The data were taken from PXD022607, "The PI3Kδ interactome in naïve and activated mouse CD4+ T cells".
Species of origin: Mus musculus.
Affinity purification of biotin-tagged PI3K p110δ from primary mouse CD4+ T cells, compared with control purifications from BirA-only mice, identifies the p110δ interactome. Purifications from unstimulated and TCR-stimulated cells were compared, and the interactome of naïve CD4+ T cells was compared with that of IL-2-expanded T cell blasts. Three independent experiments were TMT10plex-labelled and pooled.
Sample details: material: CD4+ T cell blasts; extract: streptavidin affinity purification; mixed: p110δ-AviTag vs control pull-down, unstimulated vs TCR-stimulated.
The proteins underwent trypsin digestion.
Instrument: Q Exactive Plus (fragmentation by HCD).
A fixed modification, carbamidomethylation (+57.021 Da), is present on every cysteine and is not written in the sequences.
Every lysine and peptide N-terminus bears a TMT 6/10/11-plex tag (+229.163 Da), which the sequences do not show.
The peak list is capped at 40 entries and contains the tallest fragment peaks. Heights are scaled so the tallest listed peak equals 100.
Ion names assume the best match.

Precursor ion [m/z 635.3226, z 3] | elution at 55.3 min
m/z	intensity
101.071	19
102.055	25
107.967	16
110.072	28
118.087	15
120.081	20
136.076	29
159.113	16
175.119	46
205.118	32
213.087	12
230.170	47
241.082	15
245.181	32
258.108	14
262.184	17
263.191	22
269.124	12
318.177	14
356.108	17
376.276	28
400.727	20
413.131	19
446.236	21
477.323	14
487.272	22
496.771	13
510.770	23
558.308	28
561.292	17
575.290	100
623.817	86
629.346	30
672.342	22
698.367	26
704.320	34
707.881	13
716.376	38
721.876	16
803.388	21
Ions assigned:
175.119	y1
446.236	y4
704.320	y6
803.388	y7
487.272	b2
558.308	b3
629.346	b4
716.376	b5
698.367	b5-18
101.071	imm. Q
102.055	imm. E
230.170	whole tag
Possible peptides:
1. EQAASVGTQVEEAAER 0.99
Modifications: only the fixed ones | Chemical formula: C75[13C]4H131N22[15N]O31 | Calculated mass: 1902.9486 Da | Precursor mass error: -1.4 ppm | Protein match: E3 ubiquitin-protein ligase TRIM56 (Trim56, Q80VI1) | Neutral mass: 1902.946 Da | Stretches of unproven order: E1-Q2, V6-Q9, A13-E15